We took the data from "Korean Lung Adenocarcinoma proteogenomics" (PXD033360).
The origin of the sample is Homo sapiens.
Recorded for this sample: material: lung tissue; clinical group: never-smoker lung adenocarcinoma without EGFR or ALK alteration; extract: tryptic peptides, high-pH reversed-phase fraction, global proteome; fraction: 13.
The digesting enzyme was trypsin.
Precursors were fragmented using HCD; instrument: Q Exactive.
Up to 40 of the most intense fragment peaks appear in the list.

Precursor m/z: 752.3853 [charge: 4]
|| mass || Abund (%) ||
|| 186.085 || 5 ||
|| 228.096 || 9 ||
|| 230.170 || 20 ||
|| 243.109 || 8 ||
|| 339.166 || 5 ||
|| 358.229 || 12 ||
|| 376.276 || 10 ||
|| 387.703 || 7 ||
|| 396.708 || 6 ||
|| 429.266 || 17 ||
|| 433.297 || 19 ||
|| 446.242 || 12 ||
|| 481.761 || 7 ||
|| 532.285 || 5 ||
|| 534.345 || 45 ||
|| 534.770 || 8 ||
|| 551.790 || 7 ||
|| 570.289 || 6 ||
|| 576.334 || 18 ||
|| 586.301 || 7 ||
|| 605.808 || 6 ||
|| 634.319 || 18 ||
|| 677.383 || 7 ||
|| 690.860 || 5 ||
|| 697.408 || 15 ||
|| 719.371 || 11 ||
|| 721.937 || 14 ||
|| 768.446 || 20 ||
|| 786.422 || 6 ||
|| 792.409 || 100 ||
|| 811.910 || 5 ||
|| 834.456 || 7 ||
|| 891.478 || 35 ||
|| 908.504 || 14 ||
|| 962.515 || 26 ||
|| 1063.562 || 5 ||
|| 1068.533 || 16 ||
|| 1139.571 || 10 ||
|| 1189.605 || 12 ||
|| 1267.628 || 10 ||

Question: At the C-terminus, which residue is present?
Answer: K (lysine).

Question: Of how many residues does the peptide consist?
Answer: Length: 26 residues.

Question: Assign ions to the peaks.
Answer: 186.085 (int(GQ)) | 230.170 (cleaved tag) | 243.109 (int(GQG)) | 358.229 (b(1)) | 376.276 (y(1)) | 429.266 (b(2)) | 433.297 (y(2)) | 534.345 (y(3)) | 576.334 (b(3)) | 677.383 (b(4)) | 697.408 (y(4)) | 768.446 (y(5)) | 792.409 (b(5)) | 891.478 (b(6)) | 908.504 (y(7)-CH4SO) | 962.515 (b(7)) | 1063.562 (b(8)) | 1068.533 (y(8)-CH4SO) | 1139.571 (y(9)-CH4SO) | 1189.605 (b(10)-H2O) | 1267.628 (y(11)-CH4SO)

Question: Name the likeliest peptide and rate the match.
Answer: [TMT6plex]-QAFTDVATGSLGQGLGAAC[Carbamidomethyl]GM[Oxidation]AYTGK[TMT6plex] (confident)

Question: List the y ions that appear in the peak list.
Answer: y1, y2, y3, y4 and y5.

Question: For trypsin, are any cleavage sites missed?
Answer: Missed sites: 0.

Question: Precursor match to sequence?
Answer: Theoretical m/z 752.3821; mass error +4.3 ppm.

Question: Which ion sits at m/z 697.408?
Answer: The ion at m/z 697.408 is y(4), corresponding to the last 4 residues (YTGK), charge 1+.